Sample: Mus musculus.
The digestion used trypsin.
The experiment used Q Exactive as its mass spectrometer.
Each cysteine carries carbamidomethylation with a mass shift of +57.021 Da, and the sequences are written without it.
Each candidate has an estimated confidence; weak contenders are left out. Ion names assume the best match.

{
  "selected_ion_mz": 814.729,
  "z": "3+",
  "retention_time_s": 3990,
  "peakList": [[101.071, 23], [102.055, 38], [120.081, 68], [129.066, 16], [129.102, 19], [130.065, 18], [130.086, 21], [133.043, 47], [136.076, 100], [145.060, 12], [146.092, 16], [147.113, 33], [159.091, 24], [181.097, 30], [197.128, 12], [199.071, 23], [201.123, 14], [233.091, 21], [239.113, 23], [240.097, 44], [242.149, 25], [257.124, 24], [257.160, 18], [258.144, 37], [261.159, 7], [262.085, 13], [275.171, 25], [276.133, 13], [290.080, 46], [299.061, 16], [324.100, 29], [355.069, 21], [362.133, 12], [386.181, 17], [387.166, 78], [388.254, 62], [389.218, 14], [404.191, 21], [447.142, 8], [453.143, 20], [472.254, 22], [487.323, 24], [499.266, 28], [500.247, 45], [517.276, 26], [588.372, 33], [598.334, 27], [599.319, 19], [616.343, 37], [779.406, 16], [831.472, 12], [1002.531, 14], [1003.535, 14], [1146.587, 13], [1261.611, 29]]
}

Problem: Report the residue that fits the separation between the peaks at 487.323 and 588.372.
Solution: That is a gap of 101.049, so it matches threonine (T) (residue mass 101.048).

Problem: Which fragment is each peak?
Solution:
101.071,a1
102.055,E immonium
120.081,F immonium
129.102,y1-H2O
130.086,y1-NH3
133.043,C(cam) immonium
136.076,Y immonium
145.060,int GS
147.113,y1
159.091,W immonium
201.123,int TV
239.113,b2-H2O
240.097,b2-NH3
242.149,int LQ
257.124,b2
257.160,y2-H2O
258.144,y2-NH3
261.159,int FL
262.085,int CE-CO
275.171,y2
276.133,int QF
290.080,int CE
324.100,int YC
386.181,b3-H2O
387.166,b3-NH3
388.254,y3
389.218,int QFL
404.191,b3
453.143,int YCE
487.323,y4
499.266,b4-H2O
500.247,b4-NH3
517.276,b4
588.372,y5
598.334,b5-H2O
599.319,b5-NH3
616.343,b5
779.406,b6
831.472,y7
1002.531,y9
1003.535,y9 isotope
1146.587,y11
1261.611,y12

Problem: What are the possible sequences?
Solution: {"QQFLVYCEIDGSGNGWTVLQK": 0.99}